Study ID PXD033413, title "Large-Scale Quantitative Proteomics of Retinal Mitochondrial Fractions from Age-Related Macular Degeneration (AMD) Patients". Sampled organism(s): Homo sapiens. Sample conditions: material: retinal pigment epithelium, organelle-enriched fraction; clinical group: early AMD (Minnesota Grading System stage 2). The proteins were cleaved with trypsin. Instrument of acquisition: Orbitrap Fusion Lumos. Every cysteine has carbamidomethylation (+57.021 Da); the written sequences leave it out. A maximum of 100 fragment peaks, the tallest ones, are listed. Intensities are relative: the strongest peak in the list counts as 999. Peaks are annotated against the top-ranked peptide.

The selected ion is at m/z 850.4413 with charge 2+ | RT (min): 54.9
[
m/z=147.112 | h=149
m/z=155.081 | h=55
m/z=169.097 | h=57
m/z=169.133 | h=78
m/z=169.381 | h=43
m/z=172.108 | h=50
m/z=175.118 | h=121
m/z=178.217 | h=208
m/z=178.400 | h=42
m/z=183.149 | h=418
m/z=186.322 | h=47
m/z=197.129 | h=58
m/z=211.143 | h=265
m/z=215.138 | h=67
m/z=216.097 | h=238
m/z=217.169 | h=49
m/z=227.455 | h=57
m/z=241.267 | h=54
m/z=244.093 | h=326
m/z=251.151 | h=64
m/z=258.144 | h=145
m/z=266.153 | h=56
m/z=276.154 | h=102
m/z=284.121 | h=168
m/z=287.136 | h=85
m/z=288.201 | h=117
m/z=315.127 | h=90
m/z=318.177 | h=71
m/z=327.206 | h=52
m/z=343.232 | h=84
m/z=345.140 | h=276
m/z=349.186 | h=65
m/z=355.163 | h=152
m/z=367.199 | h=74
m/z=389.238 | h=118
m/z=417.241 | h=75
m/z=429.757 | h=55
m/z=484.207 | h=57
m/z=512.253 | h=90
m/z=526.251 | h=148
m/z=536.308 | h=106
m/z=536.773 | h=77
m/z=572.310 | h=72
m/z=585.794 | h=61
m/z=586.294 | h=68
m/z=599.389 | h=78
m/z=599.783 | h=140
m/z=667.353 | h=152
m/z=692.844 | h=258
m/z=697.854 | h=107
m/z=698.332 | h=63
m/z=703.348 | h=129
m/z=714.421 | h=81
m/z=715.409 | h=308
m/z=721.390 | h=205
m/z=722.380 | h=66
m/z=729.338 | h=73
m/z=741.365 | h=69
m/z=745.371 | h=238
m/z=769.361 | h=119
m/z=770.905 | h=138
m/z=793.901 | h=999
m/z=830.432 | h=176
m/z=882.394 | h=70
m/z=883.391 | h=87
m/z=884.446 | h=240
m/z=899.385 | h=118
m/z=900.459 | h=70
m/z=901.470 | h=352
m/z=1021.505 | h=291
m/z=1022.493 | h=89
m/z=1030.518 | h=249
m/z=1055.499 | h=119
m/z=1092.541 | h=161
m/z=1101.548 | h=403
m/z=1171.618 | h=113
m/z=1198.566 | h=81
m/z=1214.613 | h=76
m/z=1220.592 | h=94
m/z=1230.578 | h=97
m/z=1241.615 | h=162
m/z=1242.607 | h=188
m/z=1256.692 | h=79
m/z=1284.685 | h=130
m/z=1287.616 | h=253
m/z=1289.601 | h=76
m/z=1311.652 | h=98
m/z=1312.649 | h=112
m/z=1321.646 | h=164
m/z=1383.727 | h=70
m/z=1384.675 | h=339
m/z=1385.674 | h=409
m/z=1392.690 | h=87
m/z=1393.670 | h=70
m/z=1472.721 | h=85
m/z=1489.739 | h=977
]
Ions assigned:
147.112	y1
276.154	y2
389.238	y3
536.308	y4
721.390	y7
884.446	y8
1021.505	y9
1092.541	y10
1220.592	y11
1321.646	y12
1392.690	y13
1489.739	y14
745.371	y14++
793.901	y15++
211.143	b2
1311.652	b13
258.144	y2-H2O
1472.721	y14-NH3
183.149	a2
367.199	int(PPAT)
1312.649	b13 isotope
Proposed peptide: LPPATQAHYGGAFLT[Formyl]K
Confidence: fairly confident
Also possible: n/a
Elemental formula: C79H118N20O22; Calculated mass: 1698.8730 Da; Mass error: -2.9 ppm; Bonds covered: 13 of 15; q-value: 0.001; Species: Homo sapiens; Stretches of unproven order: G10-A12